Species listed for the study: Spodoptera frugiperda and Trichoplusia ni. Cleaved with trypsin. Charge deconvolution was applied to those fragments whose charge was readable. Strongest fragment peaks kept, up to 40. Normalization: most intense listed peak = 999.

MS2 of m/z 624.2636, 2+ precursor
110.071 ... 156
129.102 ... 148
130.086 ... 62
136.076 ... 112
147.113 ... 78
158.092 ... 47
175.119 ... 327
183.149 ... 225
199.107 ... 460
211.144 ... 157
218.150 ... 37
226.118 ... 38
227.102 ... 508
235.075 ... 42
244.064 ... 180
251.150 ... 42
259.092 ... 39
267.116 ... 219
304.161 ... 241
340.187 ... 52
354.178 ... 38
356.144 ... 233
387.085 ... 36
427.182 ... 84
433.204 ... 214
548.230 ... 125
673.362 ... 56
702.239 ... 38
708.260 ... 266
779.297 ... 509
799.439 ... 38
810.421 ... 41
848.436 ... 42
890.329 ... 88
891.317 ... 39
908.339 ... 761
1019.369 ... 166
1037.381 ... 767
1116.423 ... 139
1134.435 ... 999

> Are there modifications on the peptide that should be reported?
Yes. To report: carbamidomethylation on C6.

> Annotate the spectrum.
  175.119 y1
  304.161 y2
  433.204 y3
  548.230 y4
  708.260 y5
  779.297 y6
  908.339 y7
  1037.381 y8
  1134.435 y9
  211.144 b2
  340.187 b3
  158.092 y1-NH3
  890.329 y7-H2O
  891.317 y7-NH3
  1019.369 y8-H2O
  1116.423 y9-H2O
  183.149 a2
  199.107 PE-CO internal
  227.102 PE internal
  259.092 EE internal
  356.144 PEE internal
  427.182 PEEA internal
  702.239 PEEAC(cam)D internal

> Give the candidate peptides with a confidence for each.
1. LPEEAC(cam)DEER (almost certain)

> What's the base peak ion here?
m/z 1134.435 is assigned as y9, that is, the last 9 residues (PEEACDEER), charge 1+.

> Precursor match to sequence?
Calc. m/z 624.2641, error -0.7 ppm.

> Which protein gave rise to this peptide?
Adrenodoxin (LOC118278565, A0A9R0DHK1, Spodoptera frugiperda), residues 108 to 117; number of other genes with the same peptide: 2.

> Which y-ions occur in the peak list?
y1, y2, y3, y4, y5, y6, y7, y8 and y9.